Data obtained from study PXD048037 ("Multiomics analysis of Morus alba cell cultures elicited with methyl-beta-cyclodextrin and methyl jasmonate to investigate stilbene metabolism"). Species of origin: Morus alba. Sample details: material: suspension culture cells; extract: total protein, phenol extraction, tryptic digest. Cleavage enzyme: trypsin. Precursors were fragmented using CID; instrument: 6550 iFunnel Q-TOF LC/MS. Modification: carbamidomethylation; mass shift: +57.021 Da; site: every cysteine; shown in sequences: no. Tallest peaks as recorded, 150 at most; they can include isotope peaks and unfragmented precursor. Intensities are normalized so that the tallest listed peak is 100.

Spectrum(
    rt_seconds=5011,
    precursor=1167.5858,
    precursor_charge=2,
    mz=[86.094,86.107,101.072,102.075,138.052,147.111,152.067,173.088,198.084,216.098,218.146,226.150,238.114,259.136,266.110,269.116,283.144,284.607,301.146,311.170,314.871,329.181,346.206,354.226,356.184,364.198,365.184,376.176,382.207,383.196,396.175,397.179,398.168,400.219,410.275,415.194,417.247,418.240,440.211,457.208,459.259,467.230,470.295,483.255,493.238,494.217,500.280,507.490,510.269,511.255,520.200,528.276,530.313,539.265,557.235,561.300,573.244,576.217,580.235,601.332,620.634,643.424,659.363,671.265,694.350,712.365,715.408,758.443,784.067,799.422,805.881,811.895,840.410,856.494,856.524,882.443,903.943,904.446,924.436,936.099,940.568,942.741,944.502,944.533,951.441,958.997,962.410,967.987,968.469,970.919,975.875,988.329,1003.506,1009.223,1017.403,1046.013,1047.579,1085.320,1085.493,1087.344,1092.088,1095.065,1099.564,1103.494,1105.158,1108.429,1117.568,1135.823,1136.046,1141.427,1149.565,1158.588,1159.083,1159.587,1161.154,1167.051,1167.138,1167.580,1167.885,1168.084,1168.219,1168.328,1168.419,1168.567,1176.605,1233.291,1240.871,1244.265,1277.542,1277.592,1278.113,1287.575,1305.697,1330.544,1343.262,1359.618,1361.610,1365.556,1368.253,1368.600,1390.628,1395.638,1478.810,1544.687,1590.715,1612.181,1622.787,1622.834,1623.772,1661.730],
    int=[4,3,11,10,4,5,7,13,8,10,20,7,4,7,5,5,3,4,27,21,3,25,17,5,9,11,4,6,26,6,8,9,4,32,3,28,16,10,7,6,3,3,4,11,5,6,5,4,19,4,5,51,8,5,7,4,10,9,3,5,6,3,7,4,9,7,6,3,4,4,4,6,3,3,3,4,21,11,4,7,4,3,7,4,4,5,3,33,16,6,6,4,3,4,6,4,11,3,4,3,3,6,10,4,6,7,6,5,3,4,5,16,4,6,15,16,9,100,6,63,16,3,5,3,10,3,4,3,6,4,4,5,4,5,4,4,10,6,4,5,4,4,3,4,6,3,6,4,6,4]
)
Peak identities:
147.111  y1 +K
218.146  y2 +A
346.206  y3 +Q
417.247  y4 +A
1047.579  y10
1176.605  y11 +E
1622.787  y15
811.895  y15++
903.943  y17++ +PS
967.987  y18++ +Q
1003.506  y19++ +A
329.181  b3 +INT
400.219  b4 +A
528.276  b5 +Q
712.365  b7 +PS
924.436  b9 +PD
1287.575  b12 +YAE
1544.687  b15 +AAD
311.170  b3-H2O
382.207  b4-H2O
383.196  b4-NH3
510.269  b5-H2O
511.255  b5-NH3
694.350  b7-H2O
500.280  a5
1158.588  parent-H2O++
1167.580  parent++
198.084  internal NT-H2O
216.098  internal NT
301.146  internal TAQ
415.194  internal NTAQ
86.094  L/I immonium
101.072  Q immonium
904.446  y17++ isotope
1159.083  parent-H2O++ isotope
1159.587  parent-H2O++ 2nd isotope
1168.084  parent++ isotope
Candidate sequences: {"INTAQPSPDYAEAADFILAQAK": "90%"}
PTMs: none
Elemental formula: C104H160N26O35
Matched intensity: 51%
Bond coverage: 12 of 21
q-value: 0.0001
Neutral mass: 2333.157 Da